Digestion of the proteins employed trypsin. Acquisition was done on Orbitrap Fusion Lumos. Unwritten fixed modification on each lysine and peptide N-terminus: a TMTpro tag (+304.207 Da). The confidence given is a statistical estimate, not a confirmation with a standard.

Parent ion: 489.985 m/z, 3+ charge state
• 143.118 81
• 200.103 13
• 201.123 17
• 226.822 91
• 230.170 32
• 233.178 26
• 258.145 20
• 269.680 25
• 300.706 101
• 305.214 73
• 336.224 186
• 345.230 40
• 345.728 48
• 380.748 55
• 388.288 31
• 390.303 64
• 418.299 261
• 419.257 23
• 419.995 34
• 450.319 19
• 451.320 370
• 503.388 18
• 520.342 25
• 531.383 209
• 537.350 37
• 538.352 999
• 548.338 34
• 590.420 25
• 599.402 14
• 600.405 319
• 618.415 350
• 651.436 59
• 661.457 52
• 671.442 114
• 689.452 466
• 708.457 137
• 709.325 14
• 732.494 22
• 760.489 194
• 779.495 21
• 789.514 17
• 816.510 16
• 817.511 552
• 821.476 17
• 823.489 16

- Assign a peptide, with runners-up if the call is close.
  LLSAAGLSK, 0.99

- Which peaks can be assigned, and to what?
  451.320 is y1, 538.352 is y2, 269.680 is y2 2+, 651.436 is y3, 708.457 is y4, 779.495 is y5, 418.299 is b1, 531.383 is b2, 618.415 is b3, 689.452 is b4, 760.489 is b5, 817.511 is b6, 520.342 is y2-H2O, 345.728 is y4-H2O 2+, 600.405 is b3-H2O, 671.442 is b4-H2O, 390.303 is a1, 503.388 is a2, 590.420 is a3, 661.457 is a4, 732.494 is a5, 789.514 is a6, 200.103 is internal AAG, 201.123 is internal LS, 258.145 is internal GLS, 305.214 is cleaved tag

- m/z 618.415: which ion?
  m/z 618.415 is labelled b3, which refers to the first 3 residues (LLS), charge 1+.

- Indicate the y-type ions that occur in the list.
  y1, y2, y3, y4 and y5.